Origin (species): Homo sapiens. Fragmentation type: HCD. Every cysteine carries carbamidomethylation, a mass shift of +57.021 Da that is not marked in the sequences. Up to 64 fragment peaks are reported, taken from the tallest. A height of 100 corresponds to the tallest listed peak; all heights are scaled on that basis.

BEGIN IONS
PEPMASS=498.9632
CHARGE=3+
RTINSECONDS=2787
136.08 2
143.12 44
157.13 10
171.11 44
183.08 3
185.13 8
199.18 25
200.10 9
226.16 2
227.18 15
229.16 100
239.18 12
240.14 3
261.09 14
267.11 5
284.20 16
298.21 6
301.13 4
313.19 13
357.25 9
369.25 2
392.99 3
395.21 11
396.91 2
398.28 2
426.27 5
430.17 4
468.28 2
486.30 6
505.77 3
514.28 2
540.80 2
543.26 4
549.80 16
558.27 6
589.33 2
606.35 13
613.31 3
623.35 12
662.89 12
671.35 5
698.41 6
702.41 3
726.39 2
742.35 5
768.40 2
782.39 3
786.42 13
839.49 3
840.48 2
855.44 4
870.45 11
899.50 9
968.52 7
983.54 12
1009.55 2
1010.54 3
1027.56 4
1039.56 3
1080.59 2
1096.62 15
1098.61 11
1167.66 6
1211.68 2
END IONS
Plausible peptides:
- VAILAQLYHEKPL (confident)
Formula: C71H115N17O18
Mass error: +4.8 ppm
Share of listed intensity explained: 79%
Taxon: Homo sapiens
Neutral mass: 1493.868 Da
Residues whose order the peaks leave open: P12-L13
Peak annotations: 136.08 = imm Y, 143.12 = a2, 157.13 = internal AI-CO, 171.11 = b2, 185.13 = internal AI, 199.18 = internal IL-CO, 200.10 = internal AQ, 226.16 = internal KP, 227.18 = internal IL, 229.16 = y2, 267.11 = internal HE, 284.20 = b3, 298.21 = internal AIL, 301.13 = internal YH, 313.19 = internal LAQ, 357.25 = y3, 369.25 = internal AILA, 395.21 = internal HEK, 426.27 = internal ILAQ, 430.17 = internal YHE, 468.28 = y4-H2O, 486.30 = y4, 505.77 = y8-NH3++, 514.28 = y8++, 540.80 = y9-H2O++, 543.26 = internal LYHE, 549.80 = y9++, 558.27 = internal YHEK, 606.35 = y10++, 623.35 = y5, 662.89 = y11++, 698.41 = y12++, 768.40 = y6-H2O, 786.42 = y6, 899.50 = y7, 1009.55 = y8-H2O, 1010.54 = y8-NH3, 1027.56 = y8, 1080.59 = y9-H2O, 1098.61 = y9, 1211.68 = y10